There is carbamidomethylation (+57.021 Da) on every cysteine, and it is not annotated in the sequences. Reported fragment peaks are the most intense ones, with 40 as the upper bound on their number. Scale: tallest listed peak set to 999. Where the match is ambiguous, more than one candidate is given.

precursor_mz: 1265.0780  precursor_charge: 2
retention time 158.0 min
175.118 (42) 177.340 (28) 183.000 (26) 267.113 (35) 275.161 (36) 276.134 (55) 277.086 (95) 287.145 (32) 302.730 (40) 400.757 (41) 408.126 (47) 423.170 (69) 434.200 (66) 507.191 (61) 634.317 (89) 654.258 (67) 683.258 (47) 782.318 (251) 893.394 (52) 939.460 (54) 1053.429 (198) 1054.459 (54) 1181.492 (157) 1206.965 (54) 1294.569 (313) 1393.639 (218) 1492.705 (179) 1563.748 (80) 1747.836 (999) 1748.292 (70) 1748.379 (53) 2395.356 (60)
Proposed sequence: VMEM(+15.99)FQPSAVVLQCGSDSLSGDR (confidence 55%) or VM(+15.99)EMFQPSAVVLQCGSDSLSGDR (confidence 45%)
From protein: Histone deacetylase 1 (HDAC1, Q13547); Protein positions: 248-270; Protein's organism: Homo sapiens; Measured neutral mass: 2528.141 Da
Ion assignments, assuming the first:
175.118,y1+
276.134,internal FQ
277.086,internal EM(+15.99)
408.126,internal MEM(+15.99)
423.170,internal M(+15.99)FQ
434.200,y4+
507.191,b4+
634.317,y6+
654.258,b5+
782.318,b6+
893.394,y9+
1053.429,y10+
1181.492,y11+
1294.569,y12+
1393.639,y13+
1492.705,y14+
1563.748,y15+
1747.836,y17+

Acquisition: Origin (species): Homo sapiens. Recorded for this sample: material: peripheral blood mononuclear cell nuclear extract; treatment: none (nuclear proteome); extract: nuclear extract, FASP digest; method: label-free, SAX fractionation; fraction: SAX pH 4. Digestion protease: trypsin. The experiment used HCD for fragmentation.